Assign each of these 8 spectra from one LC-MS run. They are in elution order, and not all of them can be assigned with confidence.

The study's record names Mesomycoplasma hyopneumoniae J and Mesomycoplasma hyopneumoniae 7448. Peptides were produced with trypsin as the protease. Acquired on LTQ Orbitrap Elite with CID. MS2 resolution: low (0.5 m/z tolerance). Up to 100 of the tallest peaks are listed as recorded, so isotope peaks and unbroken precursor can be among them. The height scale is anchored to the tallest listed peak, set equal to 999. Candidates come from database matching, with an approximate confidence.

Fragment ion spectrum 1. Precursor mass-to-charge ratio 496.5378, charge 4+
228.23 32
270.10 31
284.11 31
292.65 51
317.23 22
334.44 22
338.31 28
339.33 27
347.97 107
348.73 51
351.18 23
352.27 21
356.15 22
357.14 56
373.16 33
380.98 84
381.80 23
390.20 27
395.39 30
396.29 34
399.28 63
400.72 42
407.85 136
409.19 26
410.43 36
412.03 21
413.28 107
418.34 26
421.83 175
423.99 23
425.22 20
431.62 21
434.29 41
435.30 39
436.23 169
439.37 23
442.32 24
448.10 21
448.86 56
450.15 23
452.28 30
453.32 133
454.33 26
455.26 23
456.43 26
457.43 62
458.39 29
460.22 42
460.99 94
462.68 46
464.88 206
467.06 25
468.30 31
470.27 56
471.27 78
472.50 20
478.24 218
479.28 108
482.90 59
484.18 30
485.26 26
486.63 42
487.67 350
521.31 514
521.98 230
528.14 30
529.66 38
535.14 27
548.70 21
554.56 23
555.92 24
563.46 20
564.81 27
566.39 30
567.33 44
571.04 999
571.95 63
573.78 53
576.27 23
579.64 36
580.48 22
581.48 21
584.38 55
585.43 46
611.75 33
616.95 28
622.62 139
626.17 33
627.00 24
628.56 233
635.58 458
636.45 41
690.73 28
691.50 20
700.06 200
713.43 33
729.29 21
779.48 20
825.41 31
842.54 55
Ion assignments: {"317.23": "y3 +VAK", "464.88": "y8^2+", "521.31": "y9^2+ +L", "347.97": "y9^3+", "571.04": "y10^2+ +V", "380.98": "y10^3+", "635.58": "y11^2+ +E", "700.06": "y12^2+ +E", "628.56": "y16^3+", "228.23": "b2 +VK", "470.27": "b4 +EI", "584.38": "b5 +N", "713.43": "b6 +E", "421.83": "b7^2+ +E", "453.32": "b4-NH3", "454.33": "b4-NH3 isotope"}
Best hit: VKEINEEVLQVIRDVAK as its M+1 isotope
Certainty: 90%
Lower-ranked matches: none found
Formula: C87H152N24O28 | Stretches of unproven order: E3-I4, Q10-D14, V15-K17

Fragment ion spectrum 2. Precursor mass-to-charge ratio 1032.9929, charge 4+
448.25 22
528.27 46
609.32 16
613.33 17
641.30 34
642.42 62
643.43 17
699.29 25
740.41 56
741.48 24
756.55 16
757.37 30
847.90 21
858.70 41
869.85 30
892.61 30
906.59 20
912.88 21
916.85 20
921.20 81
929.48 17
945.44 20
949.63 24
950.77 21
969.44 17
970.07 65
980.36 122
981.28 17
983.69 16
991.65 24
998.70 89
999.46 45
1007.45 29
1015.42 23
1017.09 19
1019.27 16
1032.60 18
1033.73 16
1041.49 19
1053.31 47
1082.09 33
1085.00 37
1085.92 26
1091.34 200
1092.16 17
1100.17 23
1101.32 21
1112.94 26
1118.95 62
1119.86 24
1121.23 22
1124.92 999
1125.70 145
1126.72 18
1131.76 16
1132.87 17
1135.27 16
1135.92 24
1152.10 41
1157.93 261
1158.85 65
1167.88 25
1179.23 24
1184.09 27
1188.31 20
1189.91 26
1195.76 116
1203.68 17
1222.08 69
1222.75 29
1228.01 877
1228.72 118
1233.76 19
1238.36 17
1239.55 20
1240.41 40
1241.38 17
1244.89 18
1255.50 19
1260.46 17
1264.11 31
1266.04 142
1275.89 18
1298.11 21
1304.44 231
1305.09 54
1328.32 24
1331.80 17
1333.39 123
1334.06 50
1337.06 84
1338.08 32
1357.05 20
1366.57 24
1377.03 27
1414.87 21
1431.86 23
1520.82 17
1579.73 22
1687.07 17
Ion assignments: {"642.42": "y6", "892.61": "y8 +SY", "1007.45": "y9 +D", "980.36": "y18^2+", "1091.34": "y29^3+", "1124.92": "y30^3+ +T", "1228.01": "y33^3+ +PLV", "1266.04": "y34^3+ +N", "1333.39": "y36^3+ +SD", "448.25": "b4", "757.37": "b7 +PLV", "1366.57": "b25^2+", "641.30": "b6-NH3", "740.41": "b7-NH3", "1157.93": "b21^2+ or y31^3+", "1195.76": "y32^3+ or b32^3+", "1304.44": "y23^2+ or y35^3+", "643.43": "y6 isotope", "741.48": "b7-NH3 isotope"}
Best hit: MSDNPLVTNYSGNEKYNEIGSVFGDFN[Deamidated]KDSYPGLVEK
Certainty: 35%
Lower-ranked matches: MSDNPLVTNYSGNEKYNEIGSVFGDFNKDSYPGLVEK as its M+1 isotope (confidence 35%); MSDNPLVTNYSGNEKYN[Deamidated]EIGSVFGDFNKDSYPGLVEK (confidence 10%); MSDNPLVTNYSGN[Deamidated]EKYNEIGSVFGDFNKDSYPGLVEK (confidence 10%)

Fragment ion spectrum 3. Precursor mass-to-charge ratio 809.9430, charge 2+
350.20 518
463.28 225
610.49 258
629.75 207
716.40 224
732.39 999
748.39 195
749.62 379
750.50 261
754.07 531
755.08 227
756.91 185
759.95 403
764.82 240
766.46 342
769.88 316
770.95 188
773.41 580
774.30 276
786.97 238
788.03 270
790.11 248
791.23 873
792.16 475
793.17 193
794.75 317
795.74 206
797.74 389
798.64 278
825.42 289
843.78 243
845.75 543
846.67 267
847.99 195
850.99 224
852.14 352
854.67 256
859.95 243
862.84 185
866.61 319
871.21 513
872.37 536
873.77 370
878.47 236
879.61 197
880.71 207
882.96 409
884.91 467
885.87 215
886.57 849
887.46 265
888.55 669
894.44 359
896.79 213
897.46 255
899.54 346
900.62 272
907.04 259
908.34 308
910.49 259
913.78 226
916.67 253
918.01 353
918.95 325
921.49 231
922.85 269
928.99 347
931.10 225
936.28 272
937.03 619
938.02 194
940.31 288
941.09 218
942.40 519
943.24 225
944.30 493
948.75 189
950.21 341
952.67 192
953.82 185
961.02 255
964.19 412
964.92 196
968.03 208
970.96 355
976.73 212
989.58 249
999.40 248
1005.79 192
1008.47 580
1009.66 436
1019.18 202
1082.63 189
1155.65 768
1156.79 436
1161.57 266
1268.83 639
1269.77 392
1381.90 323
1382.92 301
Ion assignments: {"732.39": "y6", "845.75": "y7 +I", "1008.47": "y8 +Y", "1155.65": "y9 +F", "1268.83": "y10 +I", "1381.90": "y11 +L", "759.95": "y12^2+ +H", "350.20": "b3 +VHL", "463.28": "b4 +I", "610.49": "b5 +F", "773.41": "b6 +Y", "886.57": "b7 +I", "774.30": "b6 isotope", "846.67": "y7 isotope", "887.46": "b7 isotope", "1009.66": "y8 isotope", "1156.79": "y9 isotope", "1269.77": "y10 isotope", "1382.92": "y11 isotope"}
Best hit: VHLIFYIPEFSPR as its M+1 isotope
Certainty: 99%
Lower-ranked matches: none found
Formula: C80H116N18O18 | Stretches of unproven order: P8-R13

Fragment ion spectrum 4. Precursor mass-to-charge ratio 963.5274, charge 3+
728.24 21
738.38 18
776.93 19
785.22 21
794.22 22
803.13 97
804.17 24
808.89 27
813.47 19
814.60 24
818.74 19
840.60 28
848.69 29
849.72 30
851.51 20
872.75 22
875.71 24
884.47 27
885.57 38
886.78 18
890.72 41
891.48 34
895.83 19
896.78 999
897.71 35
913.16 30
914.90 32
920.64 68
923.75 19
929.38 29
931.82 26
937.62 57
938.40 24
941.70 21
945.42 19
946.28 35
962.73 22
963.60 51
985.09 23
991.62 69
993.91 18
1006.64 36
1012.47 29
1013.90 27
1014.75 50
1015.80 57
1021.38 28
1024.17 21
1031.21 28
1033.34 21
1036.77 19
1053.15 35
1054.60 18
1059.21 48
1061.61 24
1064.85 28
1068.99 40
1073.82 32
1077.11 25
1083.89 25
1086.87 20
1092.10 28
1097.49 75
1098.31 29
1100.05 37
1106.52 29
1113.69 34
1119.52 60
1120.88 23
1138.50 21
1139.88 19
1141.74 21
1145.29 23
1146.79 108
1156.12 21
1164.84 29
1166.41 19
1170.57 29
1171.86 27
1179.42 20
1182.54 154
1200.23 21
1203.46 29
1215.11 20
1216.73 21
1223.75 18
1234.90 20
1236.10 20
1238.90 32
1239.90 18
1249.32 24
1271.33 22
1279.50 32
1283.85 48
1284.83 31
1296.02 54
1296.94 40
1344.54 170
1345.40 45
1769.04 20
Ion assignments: {"849.72": "y7", "920.64": "y8 +A", "991.62": "y9 +A", "803.13": "y14^2+", "1146.79": "y20^2+", "1182.54": "y21^2+ +A", "1344.54": "y24^2+ +PNL", "896.78": "y24^3+", "1014.75": "b9", "1283.85": "b12 +PGD", "1284.83": "b12 isotope"}
Best hit: SLPNLAVYRPGDEN[Deamidated]ELKAAYELILAK
Certainty: 40%
Lower-ranked matches: SLPNLAVYRPGDENELKAAYELILAK as its M+1 isotope (confidence 30%); SLPN[Deamidated]LAVYRPGDENELKAAYELILAK (confidence 10%)

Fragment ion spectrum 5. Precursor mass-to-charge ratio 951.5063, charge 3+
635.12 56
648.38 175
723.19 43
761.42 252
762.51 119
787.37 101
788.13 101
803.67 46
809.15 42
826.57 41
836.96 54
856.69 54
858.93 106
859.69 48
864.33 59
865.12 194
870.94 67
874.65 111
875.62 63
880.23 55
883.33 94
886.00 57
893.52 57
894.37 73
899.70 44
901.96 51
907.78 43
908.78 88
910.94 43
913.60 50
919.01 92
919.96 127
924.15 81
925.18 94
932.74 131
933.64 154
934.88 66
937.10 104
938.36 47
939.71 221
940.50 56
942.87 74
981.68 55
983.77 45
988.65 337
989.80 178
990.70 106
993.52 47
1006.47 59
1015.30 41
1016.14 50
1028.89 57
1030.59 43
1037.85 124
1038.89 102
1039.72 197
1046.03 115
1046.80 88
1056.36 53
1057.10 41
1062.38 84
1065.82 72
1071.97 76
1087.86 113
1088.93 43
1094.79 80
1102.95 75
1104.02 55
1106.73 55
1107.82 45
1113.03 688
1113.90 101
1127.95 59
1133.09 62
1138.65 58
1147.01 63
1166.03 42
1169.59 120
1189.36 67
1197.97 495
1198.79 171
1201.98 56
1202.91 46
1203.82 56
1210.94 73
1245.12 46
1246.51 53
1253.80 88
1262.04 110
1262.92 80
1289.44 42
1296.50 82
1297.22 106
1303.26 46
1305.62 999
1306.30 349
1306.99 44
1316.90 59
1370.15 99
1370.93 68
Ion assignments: {"648.38": "y6", "761.42": "y7 +I", "874.65": "y8 +L", "988.65": "y9 +N", "1087.86": "y10 +V", "1316.90": "y12 +ND", "787.37": "y14^2+ +EK", "1039.72": "y18^2+", "1113.03": "y19^2+ +F", "1169.59": "y20^2+ +L", "1197.97": "y21^2+ +G", "1305.62": "y23^2+ +SQ", "1370.15": "y24^2+ +E", "924.15": "b16-H2O^2+", "762.51": "y7 isotope", "875.62": "y8 isotope", "989.80": "y9 isotope", "1088.93": "y10 isotope"}
Best hit: IESQGLFYQ[Deamidated]LVEKNDVNLISEAITK
Certainty: 90%
Lower-ranked matches: none found
Formula: C128H206N30O43 | Stretches of unproven order: S3-Q4, Y8-V11, E12-K13, N14-D15, S20-K25

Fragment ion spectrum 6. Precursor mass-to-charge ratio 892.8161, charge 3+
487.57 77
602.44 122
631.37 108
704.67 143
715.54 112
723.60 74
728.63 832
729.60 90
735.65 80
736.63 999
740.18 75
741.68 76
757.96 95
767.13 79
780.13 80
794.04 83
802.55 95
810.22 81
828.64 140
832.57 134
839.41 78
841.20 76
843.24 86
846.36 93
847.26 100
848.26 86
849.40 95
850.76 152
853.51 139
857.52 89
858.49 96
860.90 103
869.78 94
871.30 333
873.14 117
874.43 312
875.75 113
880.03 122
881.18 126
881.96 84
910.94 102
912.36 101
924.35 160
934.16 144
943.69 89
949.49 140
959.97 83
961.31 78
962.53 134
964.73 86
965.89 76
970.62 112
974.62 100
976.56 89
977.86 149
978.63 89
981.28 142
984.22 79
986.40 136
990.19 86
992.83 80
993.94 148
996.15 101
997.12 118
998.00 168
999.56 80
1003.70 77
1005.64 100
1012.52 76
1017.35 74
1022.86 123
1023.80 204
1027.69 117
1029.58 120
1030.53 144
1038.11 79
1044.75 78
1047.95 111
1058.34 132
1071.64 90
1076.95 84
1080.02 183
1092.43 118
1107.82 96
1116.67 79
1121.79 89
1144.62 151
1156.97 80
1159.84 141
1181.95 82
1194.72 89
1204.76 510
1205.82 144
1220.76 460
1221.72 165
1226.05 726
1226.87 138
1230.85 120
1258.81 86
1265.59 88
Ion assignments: {"487.57": "y4", "602.44": "y5 +D", "715.54": "y6 +I", "828.64": "y7 +I", "1030.53": "y9 +MA", "1159.84": "y10 +E", "1230.85": "y11 +A", "728.63": "y13^2+ +PK", "1080.02": "y19^2+", "1226.05": "y21^2+ +YE", "631.37": "b5", "992.83": "b8 +M[Oxidation]TI", "1220.76": "b10 +LD", "723.60": "b12^2+ +PK", "981.28": "b17^2+", "1265.59": "b22^2+", "974.62": "b8-H2O", "1221.72": "b10 isotope"}
Best hit: PKYEIM[Oxidation]TILDPKAEMAIIDNLLK as its M+1 isotope
Certainty: 95%
Lower-ranked matches: none found
Formula: C121H203N27O36S2 | Stretches of unproven order: P1-K2, Y3-E4, M6-I8, L9-D10, P11-K12, M15-A16, N20-L22

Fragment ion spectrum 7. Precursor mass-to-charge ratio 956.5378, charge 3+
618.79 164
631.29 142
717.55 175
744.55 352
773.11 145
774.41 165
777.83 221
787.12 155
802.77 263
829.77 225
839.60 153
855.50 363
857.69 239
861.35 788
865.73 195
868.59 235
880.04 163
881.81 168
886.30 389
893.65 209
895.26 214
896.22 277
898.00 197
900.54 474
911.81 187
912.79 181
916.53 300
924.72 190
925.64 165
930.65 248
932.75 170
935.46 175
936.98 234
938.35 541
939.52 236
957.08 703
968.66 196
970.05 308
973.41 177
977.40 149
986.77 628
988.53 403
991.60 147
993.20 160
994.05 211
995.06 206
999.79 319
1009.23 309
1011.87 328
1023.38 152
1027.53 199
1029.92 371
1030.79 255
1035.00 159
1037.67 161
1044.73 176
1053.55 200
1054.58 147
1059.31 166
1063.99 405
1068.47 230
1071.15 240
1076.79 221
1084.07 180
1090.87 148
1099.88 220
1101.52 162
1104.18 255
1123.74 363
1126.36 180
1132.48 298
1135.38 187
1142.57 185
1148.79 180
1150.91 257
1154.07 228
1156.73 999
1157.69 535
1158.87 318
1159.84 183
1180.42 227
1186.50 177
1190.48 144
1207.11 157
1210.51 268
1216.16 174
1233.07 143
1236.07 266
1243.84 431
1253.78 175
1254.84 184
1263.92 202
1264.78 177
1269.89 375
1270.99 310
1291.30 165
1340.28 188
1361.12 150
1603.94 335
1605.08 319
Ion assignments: {"744.55": "y6", "857.69": "y7 +L", "986.77": "y8 +E", "1099.88": "y9 +I", "1156.73": "y10 +G", "1269.89": "y11 +I", "1603.94": "y15", "802.77": "y15^2+", "1291.30": "y24^2+", "861.35": "y24^3+", "924.72": "b9", "1037.67": "b10 +I", "1263.92": "b12 +II", "1361.12": "b26^2+", "839.60": "y7-H2O", "968.66": "y8-H2O", "1157.69": "y10 isotope", "1264.78": "b12 isotope", "1270.99": "y11 isotope", "1605.08": "y15 isotope"}
Best hit: AVDPSIKNVIIIGGGYIGIELLEAFHK as its M+1 isotope
Certainty: 98%
Lower-ranked matches: none found
Formula: C134H216N32O37 | Stretches of unproven order: A1-D3, P4-V9, G13-Y16, L22-H26

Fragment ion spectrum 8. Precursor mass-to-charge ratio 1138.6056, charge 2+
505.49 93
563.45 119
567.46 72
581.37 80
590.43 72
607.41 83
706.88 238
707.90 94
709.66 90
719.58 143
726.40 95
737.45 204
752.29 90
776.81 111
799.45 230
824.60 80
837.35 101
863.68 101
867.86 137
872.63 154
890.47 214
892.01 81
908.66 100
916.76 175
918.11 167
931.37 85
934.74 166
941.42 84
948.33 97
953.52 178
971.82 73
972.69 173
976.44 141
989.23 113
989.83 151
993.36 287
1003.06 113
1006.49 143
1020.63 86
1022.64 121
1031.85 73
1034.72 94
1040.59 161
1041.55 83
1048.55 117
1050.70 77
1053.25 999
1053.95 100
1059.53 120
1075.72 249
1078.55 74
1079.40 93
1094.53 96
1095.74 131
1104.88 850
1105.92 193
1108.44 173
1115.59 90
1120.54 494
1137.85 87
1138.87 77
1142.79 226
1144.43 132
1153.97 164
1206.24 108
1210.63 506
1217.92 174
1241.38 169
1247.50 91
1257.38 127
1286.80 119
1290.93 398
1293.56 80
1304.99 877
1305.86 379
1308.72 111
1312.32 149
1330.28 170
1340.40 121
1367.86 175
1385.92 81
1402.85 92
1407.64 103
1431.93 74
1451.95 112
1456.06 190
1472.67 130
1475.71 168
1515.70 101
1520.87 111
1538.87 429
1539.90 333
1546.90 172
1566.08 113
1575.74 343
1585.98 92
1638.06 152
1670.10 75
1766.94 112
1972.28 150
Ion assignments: {"505.49": "y5", "776.81": "y8 +GIT", "890.47": "y9 +N", "989.83": "y10 +V", "1104.88": "y11 +D", "1217.92": "y12 +I", "1304.99": "y13 +S", "1451.95": "y14 +F", "1538.87": "y15 +S", "1638.06": "y16 +V", "1766.94": "y17 +E", "1053.25": "y20^2+ +PQI", "737.45": "b7", "824.60": "b8 +S", "1286.80": "b12", "1385.92": "b13 +V", "1670.10": "b16 +NGI", "872.63": "y9-H2O", "972.69": "y10-NH3", "953.52": "b9-H2O", "1040.59": "b10-H2O", "1367.86": "b13-H2O", "709.66": "a7", "719.58": "y7 or b7-H2O", "1105.92": "y11 isotope", "1305.86": "y13 isotope", "1539.90": "y15 isotope"}
Best hit: GLPQIEVSFSIDVNGITTVSAK as its M+1 isotope
Certainty: 90%
Lower-ranked matches: none found
Formula: C101H167N25O34 | Stretches of unproven order: G1-L2, P3-I5, G15-I16, T18-K22